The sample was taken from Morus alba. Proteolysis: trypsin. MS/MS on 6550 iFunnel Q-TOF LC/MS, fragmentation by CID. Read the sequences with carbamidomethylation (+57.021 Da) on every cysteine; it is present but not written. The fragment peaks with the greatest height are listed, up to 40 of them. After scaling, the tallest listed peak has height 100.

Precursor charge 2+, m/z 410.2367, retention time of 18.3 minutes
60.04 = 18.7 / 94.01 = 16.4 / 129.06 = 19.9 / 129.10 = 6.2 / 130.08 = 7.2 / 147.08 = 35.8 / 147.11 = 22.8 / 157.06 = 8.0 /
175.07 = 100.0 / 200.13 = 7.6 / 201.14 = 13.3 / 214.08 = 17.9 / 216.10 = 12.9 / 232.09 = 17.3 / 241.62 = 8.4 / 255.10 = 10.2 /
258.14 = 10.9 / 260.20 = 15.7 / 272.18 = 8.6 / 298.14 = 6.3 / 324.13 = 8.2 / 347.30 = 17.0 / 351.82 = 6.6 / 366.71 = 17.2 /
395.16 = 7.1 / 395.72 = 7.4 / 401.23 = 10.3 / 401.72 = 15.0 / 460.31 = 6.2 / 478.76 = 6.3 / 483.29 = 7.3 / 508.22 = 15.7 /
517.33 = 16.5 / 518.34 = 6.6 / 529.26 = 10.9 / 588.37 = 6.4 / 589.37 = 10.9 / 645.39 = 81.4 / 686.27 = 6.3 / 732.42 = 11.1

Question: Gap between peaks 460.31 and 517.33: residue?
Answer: The residue mass of glycine (G) is 57.02, which matches the gap of 57.02.

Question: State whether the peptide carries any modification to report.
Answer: None to report.

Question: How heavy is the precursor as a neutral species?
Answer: Subtract 1.00728 from the m/z and multiply the result by 2: 818.459 Da.

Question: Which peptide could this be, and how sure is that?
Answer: SSGAGSIIK (prob. 90%)

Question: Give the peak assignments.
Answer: 60.04 a1, 129.06 internal GA, 129.10 y1-H2O, 147.08 a2, 147.11 y1, 157.06 b2-H2O, 175.07 b2, 214.08 b3-H2O, 216.10 internal SGA, 232.09 b3, 258.14 internal GSI, 260.20 y2, 366.71 y8²⁺, 401.23 prec-H2O²⁺, 401.72 prec-NH3²⁺, 460.31 y4, 517.33 y5, 588.37 y6, 645.39 y7, 732.42 y8

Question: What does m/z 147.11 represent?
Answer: The peak at m/z 147.11 belongs to y1, i.e. the last residue (K), charge 1+.